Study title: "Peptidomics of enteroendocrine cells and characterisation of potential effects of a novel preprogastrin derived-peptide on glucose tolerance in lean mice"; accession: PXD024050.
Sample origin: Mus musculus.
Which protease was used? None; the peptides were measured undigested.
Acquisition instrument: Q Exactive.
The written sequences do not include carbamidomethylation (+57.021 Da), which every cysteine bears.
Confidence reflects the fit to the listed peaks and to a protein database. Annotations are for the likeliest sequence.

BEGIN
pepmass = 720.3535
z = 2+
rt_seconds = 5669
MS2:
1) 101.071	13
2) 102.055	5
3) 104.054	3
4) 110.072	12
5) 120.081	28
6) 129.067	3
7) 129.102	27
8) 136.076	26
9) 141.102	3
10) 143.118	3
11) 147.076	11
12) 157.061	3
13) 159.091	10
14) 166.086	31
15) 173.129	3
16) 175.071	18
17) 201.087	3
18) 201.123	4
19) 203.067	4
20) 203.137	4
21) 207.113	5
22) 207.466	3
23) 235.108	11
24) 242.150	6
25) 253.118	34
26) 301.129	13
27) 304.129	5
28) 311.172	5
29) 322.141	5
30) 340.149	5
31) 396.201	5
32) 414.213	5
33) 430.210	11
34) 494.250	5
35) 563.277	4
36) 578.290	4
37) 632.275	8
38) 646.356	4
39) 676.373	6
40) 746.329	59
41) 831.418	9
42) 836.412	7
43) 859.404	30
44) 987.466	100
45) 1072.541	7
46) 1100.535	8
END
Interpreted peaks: 166.086 = y(1), 253.118 = y(2), 340.149 = y(3), 301.129 = b(2), 414.213 = b(3), 746.329 = b(7), 859.404 = b(8), 430.210 = b(8)(2+), 987.466 = b(9), 235.108 = y(2)-H2O, 322.141 = y(3)-H2O, 563.277 = y(5)-H2O, 676.373 = y(6)-H2O, 396.201 = b(3)-H2O, 831.418 = a(8), 147.076 = internal SS-CO, 157.061 = internal SS-H2O, 173.129 = internal LS-CO, 175.071 = internal SS, 201.123 = internal LS, 242.150 = internal LQ, 101.071 = Imm-Q, 104.054 = Imm-M, 110.072 = Imm-H, 120.081 = Imm-F, 136.076 = Imm-Y
Rank 1: HYLSMGGLQISSF (very high)
Theoretical neutral mass: 1438.6915 Da | Precursor mass error: +0.7 ppm | Share of listed intensity explained: 79% | Cleavages seen: 8 of 12 | Protein's organism: Mus musculus | Precursor neutral mass: 1438.692 Da | Residues whose order the peaks leave open: H1-Y2, S4-G7